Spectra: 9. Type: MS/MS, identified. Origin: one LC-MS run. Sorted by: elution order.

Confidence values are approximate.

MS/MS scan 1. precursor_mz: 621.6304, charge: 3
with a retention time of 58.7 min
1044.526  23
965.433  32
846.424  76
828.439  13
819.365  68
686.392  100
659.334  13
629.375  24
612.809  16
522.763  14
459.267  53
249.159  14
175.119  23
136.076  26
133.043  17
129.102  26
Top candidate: KGSTPSTC[Carbamidomethyl]PTC[Carbamidomethyl]GGIGQVR
Chance of being right: 0.90
Precursor error: -4.3 ppm
Backbone bonds with an ion: 7 of 17
Protein match: Chaperone protein DnaJ (dnaJ, Q88DU3)
Order taken from the database: K1-T7, P9-T10, G13-I14, G15-V17
Assignments:
175.119 → y1
459.267 → y4
629.375 → y6
686.392 → y7
846.424 → y8
1044.526 → y10
522.763 → y10²⁺
659.334 → b7
819.365 → b8
133.043 → imm C(cam)

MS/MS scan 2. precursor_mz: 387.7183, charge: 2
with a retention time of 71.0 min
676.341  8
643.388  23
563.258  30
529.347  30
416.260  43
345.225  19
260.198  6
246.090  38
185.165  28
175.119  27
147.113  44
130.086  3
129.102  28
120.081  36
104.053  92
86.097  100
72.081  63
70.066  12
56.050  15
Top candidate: MNIAAVR
Chance of being right: 0.99
Precursor error: +0.3 ppm
Backbone bonds with an ion: 5 of 6
Protein match: Uncharacterized protein (PP_5426, A0A140FVX0)
Order taken from the database: A5-V6
Assignments:
175.119 → y1
345.225 → y3
416.260 → y4
529.347 → y5
643.388 → y6
246.090 → b2
72.081 → imm V
86.097 → imm L/I
104.053 → imm M

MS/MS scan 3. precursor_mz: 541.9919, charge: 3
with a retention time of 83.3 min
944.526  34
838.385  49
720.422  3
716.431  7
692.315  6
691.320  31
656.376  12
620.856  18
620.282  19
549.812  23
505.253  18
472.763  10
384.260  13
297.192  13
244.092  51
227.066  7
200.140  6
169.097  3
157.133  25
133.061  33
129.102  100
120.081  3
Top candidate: ALKAPAKPMAAIVAGSK
Chance of being right: 0.90
Precursor error: -0.2 ppm
Backbone bonds with an ion: 5 of 16
Protein match: Phosphoglycerate kinase (pgk, Q88D64)
Order taken from the database: A1-L2, P5-K7, P8-M9, A10-K17
Assignments:
716.431 → y8
944.526 → y10
472.763 → y10²⁺
620.856 → y13²⁺
656.376 → y14²⁺
720.422 → y15²⁺
384.260 → b4
129.102 → y1-H2O
157.133 → a2
297.192 → internal KAP

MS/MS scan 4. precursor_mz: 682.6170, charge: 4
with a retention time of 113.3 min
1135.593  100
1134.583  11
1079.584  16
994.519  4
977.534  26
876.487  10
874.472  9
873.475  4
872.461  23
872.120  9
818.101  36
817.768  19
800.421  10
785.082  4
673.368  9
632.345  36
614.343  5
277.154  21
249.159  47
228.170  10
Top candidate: IYVGHGITTSVEDKHITYALRPEK
Chance of being right: 0.90
Precursor error: -0.1 ppm
Backbone bonds with an ion: 9 of 23
Protein match: Spermidine/putrescine import ATP-binding protein PotA (spuF, Q88CK1)
Order taken from the database: V3-H5, G6-I7, T8-V11, E12-K14, H15-I16, Y18-P22, E23-K24
Assignments:
876.487 → y7
977.534 → y8
614.343 → y10²⁺
800.421 → y13²⁺
994.519 → y17²⁺
1079.584 → y19²⁺
817.768 → y22³⁺
872.120 → y23³⁺
277.154 → b2
818.101 → b22³⁺
249.159 → a2
872.461 → y23³⁺ iso1

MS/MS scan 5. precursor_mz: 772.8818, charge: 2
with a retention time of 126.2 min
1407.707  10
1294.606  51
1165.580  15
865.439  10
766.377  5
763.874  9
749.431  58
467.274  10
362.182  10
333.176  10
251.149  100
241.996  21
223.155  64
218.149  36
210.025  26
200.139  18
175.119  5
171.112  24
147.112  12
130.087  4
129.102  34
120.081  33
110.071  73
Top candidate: HLESEGLVEFADAK
Chance of being right: 0.99
Precursor error: -1.8 ppm
Backbone bonds with an ion: 8 of 13
Protein match: Transcriptional regulator, GntR family (PP_3649, Q88GR9)
Order taken from the database: S4-L7, E9-A11
Assignments:
147.112 → y1
218.149 → y2
333.176 → y3
1165.580 → y11
1294.606 → y12
1407.707 → y13
251.149 → b2
766.377 → b7
865.439 → b8
129.102 → y1-H2O
130.087 → y1-NH3
200.139 → y2-H2O
362.182 → b3-H2O
223.155 → a2
763.874 → p-H2O²⁺
171.112 → internal GL
110.071 → imm H
120.081 → imm F

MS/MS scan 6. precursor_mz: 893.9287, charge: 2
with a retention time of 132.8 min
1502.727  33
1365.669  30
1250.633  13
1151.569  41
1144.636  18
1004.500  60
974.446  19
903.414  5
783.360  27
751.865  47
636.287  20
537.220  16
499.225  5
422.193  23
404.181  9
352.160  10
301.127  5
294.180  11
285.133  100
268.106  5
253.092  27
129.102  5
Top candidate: FHHDVFPDQQELFK
Chance of being right: 0.90
Precursor error: -2.6 ppm
Backbone bonds with an ion: 6 of 13
Protein match: Carbonic anhydrase (cynT, Q88RM9)
Order taken from the database: F1-H2, P7-L12, F13-K14
Assignments:
294.180 → y2
1004.500 → y8
1151.569 → y9
1250.633 → y10
1365.669 → y11
1502.727 → y12
751.865 → y12²⁺
285.133 → b2
422.193 → b3
537.220 → b4
636.287 → b5
783.360 → b6
129.102 → y1-H2O
404.181 → b3-H2O
253.092 → internal HD
352.160 → internal HDV
499.225 → internal HDVF

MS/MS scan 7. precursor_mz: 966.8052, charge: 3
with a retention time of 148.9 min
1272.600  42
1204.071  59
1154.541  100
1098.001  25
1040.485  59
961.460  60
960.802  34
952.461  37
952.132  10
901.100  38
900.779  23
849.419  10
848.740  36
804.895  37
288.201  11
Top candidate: TPGVHVIDC[Carbamidomethyl]PVDYSENDRILNSELR
Chance of being right: 0.90
Precursor error: -1.4 ppm
Backbone bonds with an ion: 7 of 24
Protein match: Acetolactate synthase (PP_1157, Q877U6)
Order taken from the database: T1-V4, C9-D12, Y13-E23, L24-R25
Assignments:
288.201 → y2
804.895 → y13²⁺
1040.485 → y17²⁺
1098.001 → y18²⁺
1154.541 → y19²⁺
1204.071 → y20²⁺
1272.600 → y21²⁺
961.460 → b9-H2O
960.802 → p-H2O³⁺

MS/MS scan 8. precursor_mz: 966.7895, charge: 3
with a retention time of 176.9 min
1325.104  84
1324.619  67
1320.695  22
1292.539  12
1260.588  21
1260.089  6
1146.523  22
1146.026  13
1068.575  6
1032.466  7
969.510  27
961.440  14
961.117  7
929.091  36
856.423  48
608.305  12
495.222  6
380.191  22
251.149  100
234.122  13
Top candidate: LHEDINLTSVFVTHDQEEAMEVADR
Chance of being right: 0.90
Precursor error: -1.2 ppm
Backbone bonds with an ion: 7 of 24
Protein match: Sulfate/thiosulfate import ATP-binding protein CysA (cysA, Q88CL2)
Order taken from the database: N6-L7, T8-H14, D15-R25
Assignments:
1292.539 → y11
1032.466 → y18²⁺
1146.026 → y20²⁺
1260.089 → y22²⁺
1324.619 → y23²⁺
929.091 → y24³⁺
251.149 → b2
380.191 → b3
495.222 → b4
608.305 → b5
1146.523 → b20-H2O²⁺
1260.588 → b22-H2O²⁺
961.117 → p-NH3³⁺

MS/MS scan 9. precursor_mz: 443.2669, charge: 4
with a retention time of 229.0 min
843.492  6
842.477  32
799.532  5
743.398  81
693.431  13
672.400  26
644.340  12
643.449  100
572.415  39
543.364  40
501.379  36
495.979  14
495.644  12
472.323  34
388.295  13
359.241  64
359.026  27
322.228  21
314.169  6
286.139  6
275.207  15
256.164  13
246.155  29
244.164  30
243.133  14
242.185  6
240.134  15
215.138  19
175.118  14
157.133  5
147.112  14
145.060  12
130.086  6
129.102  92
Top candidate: DGIVDRLTTGVAALLKK
Chance of being right: 0.99
Precursor error: -1.5 ppm
Backbone bonds with an ion: 9 of 16
Order taken from the database: D1-I3, D5-T9, G10-V11
Assignments:
147.112 → y1
275.207 → y2
388.295 → y3
501.379 → y4
572.415 → y5
643.449 → y6
322.228 → y6²⁺
799.532 → y8
693.431 → y13²⁺
495.644 → y14³⁺
286.139 → b3
129.102 → y1-H2O
130.086 → y1-NH3
145.060 → a2
256.164 → internal AAL
495.979 → y14³⁺ iso1

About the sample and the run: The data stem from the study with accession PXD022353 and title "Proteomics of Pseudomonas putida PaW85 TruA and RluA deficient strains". The sample was taken from Pseudomonas putida KT2440. The study asks how loss of the tRNA pseudouridine synthases TruA or RluA changes the proteome of Pseudomonas putida, in relation to an elevated mutation frequency. Wild-type, truA deletion and rluA deletion strains were grown in three independent cultures each to mid-log phase and compared by label-free whole-cell proteomics. Sample details: strain: PaW85 (KT2440 isogenic); material: whole cells; genotype: wild type; medium: M9 glucose + casamino acids; time: mid-log phase. The digest was prepared with trypsin. For these measurements the instrument was LTQ Orbitrap XL.